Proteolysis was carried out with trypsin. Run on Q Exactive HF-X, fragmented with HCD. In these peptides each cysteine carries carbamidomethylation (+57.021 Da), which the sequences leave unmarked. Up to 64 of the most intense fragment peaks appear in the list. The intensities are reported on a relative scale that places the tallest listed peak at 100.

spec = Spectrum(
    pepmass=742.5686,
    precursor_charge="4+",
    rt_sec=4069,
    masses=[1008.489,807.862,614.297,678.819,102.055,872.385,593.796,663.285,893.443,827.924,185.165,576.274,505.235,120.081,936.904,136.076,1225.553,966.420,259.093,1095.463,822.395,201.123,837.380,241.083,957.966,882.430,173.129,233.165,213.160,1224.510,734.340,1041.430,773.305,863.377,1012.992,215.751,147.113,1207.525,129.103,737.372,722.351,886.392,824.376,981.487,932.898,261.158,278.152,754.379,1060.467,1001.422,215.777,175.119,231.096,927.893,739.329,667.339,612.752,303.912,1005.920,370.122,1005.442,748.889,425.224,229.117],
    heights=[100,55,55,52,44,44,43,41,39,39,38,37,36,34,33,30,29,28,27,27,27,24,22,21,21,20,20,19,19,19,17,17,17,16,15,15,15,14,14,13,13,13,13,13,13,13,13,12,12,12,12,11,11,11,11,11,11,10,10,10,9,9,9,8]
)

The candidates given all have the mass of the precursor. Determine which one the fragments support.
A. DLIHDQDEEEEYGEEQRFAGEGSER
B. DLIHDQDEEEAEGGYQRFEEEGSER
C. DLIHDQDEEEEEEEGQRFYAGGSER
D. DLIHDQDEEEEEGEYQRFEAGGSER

The answer is C, DLIHDQDEEEEEEEGQRFYAGGSER.

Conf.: almost certain
Assignments: 807.862 = y14 2+; 614.297 = y11 2+; 678.819 = y12 2+; 102.055 = E immonium; 872.385 = y15 2+; 576.274 = y6; 505.235 = y5; 120.081 = F immonium; 936.904 = y16 2+; 136.076 = Y immonium; 966.420 = b8; 259.093 = internal EE; 1095.463 = b9; 201.123 = a2; 837.380 = b7; 241.083 = internal EE-H2O; 1224.510 = b10; 734.340 = y13-H2O 2+; 1041.430 = b17 2+; 863.377 = y15-H2O 2+; 722.351 = b6; 886.392 = y8; 1001.422 = y17 2+; 175.119 = y1; 231.096 = internal EE-CO; 927.893 = y16-H2O 2+; 739.329 = y7; 612.752 = b10 2+; 229.117 = b2